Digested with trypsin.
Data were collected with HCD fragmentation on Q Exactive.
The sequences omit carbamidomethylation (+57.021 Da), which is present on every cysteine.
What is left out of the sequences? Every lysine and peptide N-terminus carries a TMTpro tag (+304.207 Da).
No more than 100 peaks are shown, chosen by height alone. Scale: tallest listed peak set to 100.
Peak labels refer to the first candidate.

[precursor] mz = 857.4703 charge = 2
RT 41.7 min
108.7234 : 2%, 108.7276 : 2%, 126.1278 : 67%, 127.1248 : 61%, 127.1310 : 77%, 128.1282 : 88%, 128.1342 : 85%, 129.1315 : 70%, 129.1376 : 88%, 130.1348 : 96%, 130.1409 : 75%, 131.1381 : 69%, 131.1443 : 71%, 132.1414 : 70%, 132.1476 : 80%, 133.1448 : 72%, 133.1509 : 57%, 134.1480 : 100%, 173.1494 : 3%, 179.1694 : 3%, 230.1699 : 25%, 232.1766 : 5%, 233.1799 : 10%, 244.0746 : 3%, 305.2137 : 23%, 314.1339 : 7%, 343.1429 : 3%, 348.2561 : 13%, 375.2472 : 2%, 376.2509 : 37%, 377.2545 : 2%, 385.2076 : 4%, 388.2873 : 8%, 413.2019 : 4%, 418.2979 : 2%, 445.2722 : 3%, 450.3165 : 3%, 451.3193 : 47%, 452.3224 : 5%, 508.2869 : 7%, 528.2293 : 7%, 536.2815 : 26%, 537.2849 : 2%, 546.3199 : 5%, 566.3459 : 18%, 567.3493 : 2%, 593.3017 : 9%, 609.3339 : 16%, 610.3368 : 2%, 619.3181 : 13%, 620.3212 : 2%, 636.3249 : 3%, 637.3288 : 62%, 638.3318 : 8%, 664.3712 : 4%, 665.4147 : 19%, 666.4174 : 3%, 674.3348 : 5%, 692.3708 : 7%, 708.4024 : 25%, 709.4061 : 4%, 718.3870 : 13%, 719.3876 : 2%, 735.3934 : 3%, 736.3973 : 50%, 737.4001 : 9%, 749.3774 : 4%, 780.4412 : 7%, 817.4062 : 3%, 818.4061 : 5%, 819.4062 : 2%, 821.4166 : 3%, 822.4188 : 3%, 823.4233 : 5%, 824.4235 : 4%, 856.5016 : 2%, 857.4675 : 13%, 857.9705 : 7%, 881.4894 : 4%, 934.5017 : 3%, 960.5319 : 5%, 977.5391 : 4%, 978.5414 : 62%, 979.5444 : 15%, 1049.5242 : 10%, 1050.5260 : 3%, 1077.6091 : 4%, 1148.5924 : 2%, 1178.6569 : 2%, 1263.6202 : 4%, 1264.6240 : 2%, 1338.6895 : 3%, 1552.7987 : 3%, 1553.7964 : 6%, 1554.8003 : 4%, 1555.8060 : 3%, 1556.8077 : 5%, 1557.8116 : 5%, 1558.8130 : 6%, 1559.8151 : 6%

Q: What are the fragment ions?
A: y1 +K 451.3193 | y2 +D 566.3459 | y3 +V 665.4147 | y4 +D 780.4412 | y5 +T 881.4894 | y6 +P 978.5414 | y7 +V 1077.6091 | y8 +T 1178.6569 | y9 +C 1338.6895 | b1 +A 376.2509 | b2 +C 536.2815 | b3 +T 637.3288 | b4 +V 736.3973 | b6 +PT 934.5017 | b7 +D 1049.5242 | b8 +V 1148.5924 | b9 +D 1263.6202 | y6-H2O 960.5319 | b3-H2O 619.3181 | b4-H2O 718.3870 | a1 348.2561 | a2 508.2869 | a3 609.3339 | a4 708.4024 | p 2+ 857.4675 | PTD internal 314.1339 | VPTD internal 413.2019 | PTDVD internal 528.2293 | intact tag 305.2137 | reporter ion 126.1278 | reporter ion 127.1248 | reporter ion 127.1310 | reporter ion 128.1282 | reporter ion 128.1342 | reporter ion 129.1315 | reporter ion 129.1376 | reporter ion 130.1348 | reporter ion 130.1409 | reporter ion 131.1381 | reporter ion 131.1443 | reporter ion 132.1414 | reporter ion 132.1476 | reporter ion 133.1448 | reporter ion 133.1509 | reporter ion 134.1480 | b1 iso1 377.2545 | y1 iso1 452.3224 | b2 iso1 537.2849 | y2 iso1 567.3493 | a3 iso1 610.3368 | b3-H2O iso1 620.3212 | b3 iso1 638.3318 | y3 iso1 666.4174 | a4 iso1 709.4061 | b4-H2O iso1 719.3876 | b4 iso1 737.4001 | p 2+ iso1 857.9705 | y6 iso1 979.5444 | b7 iso1 1050.5260 | b9 iso1 1264.6240

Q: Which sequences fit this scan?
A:
1) ACTVPTDVDK 0.99

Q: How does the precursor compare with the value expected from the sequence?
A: The expected m/z is 857.4705, making the error -0.2 ppm.

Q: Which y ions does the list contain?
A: y1, y2, y3, y4, y5, y6, y7, y8 and y9.

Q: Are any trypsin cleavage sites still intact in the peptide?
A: None were missed.